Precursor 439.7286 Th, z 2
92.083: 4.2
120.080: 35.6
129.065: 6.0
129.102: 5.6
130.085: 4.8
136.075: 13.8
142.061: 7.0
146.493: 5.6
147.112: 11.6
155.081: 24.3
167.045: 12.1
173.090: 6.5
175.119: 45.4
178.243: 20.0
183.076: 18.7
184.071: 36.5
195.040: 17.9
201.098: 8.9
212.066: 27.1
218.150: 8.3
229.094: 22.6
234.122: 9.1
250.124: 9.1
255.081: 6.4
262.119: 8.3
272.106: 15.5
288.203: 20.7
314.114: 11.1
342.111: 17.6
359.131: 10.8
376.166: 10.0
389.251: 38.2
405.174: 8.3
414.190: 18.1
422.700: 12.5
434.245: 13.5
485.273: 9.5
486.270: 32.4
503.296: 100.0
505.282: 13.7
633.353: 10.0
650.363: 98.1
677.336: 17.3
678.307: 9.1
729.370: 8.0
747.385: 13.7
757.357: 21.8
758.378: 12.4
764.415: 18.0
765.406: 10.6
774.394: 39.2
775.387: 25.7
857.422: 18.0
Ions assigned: {"y1": 175.12, "y2": 288.20, "y3": 389.25, "y4": 503.30, "y5": 650.36, "y6": 764.42, "b2": 229.09, "b3": 376.17, "y4-NH3": 486.27, "y6-NH3": 747.39, "b2-NH3": 212.07, "b3-NH3": 359.13, "a2": 201.10, "NF-CO internal": 234.12, "NF internal": 262.12, "immonium F": 120.08}
Ranking:
* NNFNTIR (almost certain)
Modified residues: none
Chemical formula: C37H59N13O12
Precursor mass error: +2.3 ppm
Intensity explained: 49%
Backbone bonds with an ion: 6 of 6
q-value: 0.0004
Source protein: Uncharacterized protein (I4F81_009579, A0ACC3CAV0)
Protein positions: 90-96
Measured neutral mass: 877.443 Da

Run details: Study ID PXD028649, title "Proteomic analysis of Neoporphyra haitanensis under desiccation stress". Origin (species): Pyropia haitanensis. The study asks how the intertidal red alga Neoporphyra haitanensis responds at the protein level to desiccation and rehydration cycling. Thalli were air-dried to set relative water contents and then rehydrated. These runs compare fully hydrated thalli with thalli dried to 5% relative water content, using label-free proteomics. Experimental condition: material: thalli; treatment: hydrated (control). The protease here was trypsin. For these measurements the instrument was Orbitrap Fusion Lumos and fragmentation was done by HCD.